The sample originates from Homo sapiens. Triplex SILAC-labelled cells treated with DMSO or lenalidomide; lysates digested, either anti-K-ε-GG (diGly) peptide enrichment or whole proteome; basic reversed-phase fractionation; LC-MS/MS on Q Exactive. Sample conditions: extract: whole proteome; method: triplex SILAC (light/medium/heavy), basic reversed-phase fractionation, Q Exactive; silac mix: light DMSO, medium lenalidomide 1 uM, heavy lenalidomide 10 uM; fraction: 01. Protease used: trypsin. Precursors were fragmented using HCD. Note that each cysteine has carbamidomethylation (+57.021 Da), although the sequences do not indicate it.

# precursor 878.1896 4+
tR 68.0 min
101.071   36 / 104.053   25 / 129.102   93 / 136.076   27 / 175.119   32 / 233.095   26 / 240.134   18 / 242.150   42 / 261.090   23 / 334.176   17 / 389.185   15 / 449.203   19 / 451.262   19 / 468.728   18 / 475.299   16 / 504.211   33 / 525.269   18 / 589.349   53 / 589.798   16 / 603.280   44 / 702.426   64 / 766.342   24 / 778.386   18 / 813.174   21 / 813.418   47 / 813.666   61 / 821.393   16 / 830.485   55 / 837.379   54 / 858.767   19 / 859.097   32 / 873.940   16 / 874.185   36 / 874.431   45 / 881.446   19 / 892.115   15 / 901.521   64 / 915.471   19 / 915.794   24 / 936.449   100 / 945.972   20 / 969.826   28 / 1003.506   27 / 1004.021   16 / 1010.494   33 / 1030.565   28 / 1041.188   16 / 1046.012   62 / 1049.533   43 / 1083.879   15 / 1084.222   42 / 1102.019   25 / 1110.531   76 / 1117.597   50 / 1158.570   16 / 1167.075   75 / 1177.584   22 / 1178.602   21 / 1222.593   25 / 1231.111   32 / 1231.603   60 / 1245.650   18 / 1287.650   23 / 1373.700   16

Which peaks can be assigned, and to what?
| m/z | ion |
|---|---|
| 101.071 | Imm-Q |
| 104.053 | Imm-M |
| 136.076 | Imm-Y |
| 175.119 | y1 |
| 233.095 | a2 |
| 242.150 | internal-LQ |
| 261.090 | b2 |
| 334.176 | internal-VYA |
| 389.185 | b3 |
| 449.203 | internal-DVYA |
| 451.262 | y8^2 |
| 468.728 | b8^2 |
| 475.299 | y4 |
| 504.211 | b4 |
| 525.269 | b9^2 |
| 589.349 | y5 |
| 603.280 | b5 |
| 702.426 | y6 |
| 766.342 | b6 |
| 778.386 | y20^3 |
| 830.485 | y7 |
| 837.379 | b7 |
| 858.767 | y22^3 |
| 859.097 | y22^3 M+1 |
| 873.940 | parent-17^4 |
| 874.185 | parent-17^4 M+1 |
| 874.431 | parent-17^4 M+2 |
| 881.446 | y15^2 |
| 901.521 | y8 |
| 915.471 | y24^3 |
| 936.449 | b8 |
| 945.972 | y16^2 |
| 969.826 | y25^3 |
| 1010.494 | y17^2 |
| 1030.565 | y9 |
| 1041.188 | y27^3 |
| 1046.012 | y18^2 |
| 1049.533 | b9 |
| 1083.879 | y28^3 |
| 1084.222 | y28^3 M+1 |
| 1102.019 | y19-17^2 |
| 1110.531 | y19^2 |
| 1117.597 | y10 |
| 1158.570 | y20-17^2 |
| 1167.075 | y20^2 |
| 1177.584 | b10 |
| 1222.593 | y21-17^2 |
| 1231.111 | y21^2 |
| 1231.603 | y21^2 M+1 |
| 1245.650 | y11 |
| 1287.650 | y22^2 |
| 1373.700 | y12 |

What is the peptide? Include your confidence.
MEKDVYAVLQLEAEEKEMQQSEAQINTAKR (99%)